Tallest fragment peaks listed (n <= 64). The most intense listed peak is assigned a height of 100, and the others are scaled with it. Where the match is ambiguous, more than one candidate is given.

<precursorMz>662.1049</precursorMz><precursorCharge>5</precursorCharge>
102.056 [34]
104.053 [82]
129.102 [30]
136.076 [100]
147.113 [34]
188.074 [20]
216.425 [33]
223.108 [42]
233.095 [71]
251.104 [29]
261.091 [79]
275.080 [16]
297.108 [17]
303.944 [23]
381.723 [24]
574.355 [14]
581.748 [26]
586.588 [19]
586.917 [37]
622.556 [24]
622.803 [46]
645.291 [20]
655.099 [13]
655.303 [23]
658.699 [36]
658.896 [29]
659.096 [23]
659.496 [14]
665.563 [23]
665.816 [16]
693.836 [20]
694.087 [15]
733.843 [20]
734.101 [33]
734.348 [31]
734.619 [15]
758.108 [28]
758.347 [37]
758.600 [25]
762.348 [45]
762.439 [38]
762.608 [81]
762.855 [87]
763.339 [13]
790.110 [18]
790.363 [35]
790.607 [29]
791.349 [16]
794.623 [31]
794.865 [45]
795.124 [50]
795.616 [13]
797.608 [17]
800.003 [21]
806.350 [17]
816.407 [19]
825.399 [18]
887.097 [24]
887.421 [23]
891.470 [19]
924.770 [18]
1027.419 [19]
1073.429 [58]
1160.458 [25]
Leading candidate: MENC[+57.0215]LGDSRHEAEKPETSENTETSGKIEK
Reliability: 0.90
Mods: carbamidomethylation on C4
Theoretical neutral mass: 3305.4776 Da
Cleavages seen: 8 of 28
Organism: Mus musculus
Order not shown by the fragments: M1-E2, N3-C4, G6-K14, P15-T21, T23-S24, G25-E28
Identified fragments:
m/z 102.056: Imm-E
m/z 104.053: Imm-M
m/z 129.102: y1-H2O
m/z 147.113: y1
m/z 233.095: a2
m/z 261.091: b2
m/z 381.723: y7²⁺
m/z 574.355: y5
m/z 658.699: precursor-NH3⁵⁺
m/z 658.896: precursor-NH3⁵⁺ 13C
m/z 659.096: precursor-NH3⁵⁺ 13C2
m/z 762.439: y7
m/z 825.399: y15²⁺
m/z 887.097: y24³⁺
m/z 891.470: y8
m/z 924.770: y25³⁺

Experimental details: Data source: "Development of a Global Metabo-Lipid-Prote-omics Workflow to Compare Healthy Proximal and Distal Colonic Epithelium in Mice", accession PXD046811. Organism: Mus musculus. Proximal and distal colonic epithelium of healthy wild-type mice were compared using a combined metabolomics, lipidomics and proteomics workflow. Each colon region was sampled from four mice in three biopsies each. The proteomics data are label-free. Recorded for this sample: genotype: wild type; health: healthy. Digest: trypsin. Fragmentation: HCD; instrument: Q Exactive HF-X.